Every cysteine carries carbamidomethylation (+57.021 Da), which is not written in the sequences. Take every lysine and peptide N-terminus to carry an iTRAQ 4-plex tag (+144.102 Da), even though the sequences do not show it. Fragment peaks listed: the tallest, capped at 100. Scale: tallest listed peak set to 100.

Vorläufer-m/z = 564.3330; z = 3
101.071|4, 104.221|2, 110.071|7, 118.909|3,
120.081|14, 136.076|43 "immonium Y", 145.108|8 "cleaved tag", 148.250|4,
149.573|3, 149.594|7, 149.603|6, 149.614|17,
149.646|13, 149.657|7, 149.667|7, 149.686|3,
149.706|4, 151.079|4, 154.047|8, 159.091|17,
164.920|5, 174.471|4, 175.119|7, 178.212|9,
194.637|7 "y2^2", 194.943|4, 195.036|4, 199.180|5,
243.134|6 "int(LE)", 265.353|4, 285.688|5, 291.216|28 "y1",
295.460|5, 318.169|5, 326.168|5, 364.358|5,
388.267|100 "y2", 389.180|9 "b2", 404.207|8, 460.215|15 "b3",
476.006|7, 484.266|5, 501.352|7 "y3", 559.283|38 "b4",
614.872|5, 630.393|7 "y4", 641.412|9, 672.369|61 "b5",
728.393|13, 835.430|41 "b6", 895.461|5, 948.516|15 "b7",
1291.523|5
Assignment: EDAVLYLLEIPK
Chance of being right: 0.99
Modified residues: only the fixed ones; Formula: C74[13C]6H131N15[15N]2O22; Calculated monoisotopic mass: 1689.9797 Da; Error: -1.5 ppm; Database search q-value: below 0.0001; Source protein: Tight junction protein 2 (Tjp2, Q9Z0U1); Protein positions: 549-560; Observed mass: 1689.977 Da; Stretches of unproven order: E1-D2

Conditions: Taxonomy: Mus musculus. Sample details: material: sperm; itraq mix: Cmtm4 knockout and wild type. The digest was prepared with trypsin. Instrument = Q Exactive.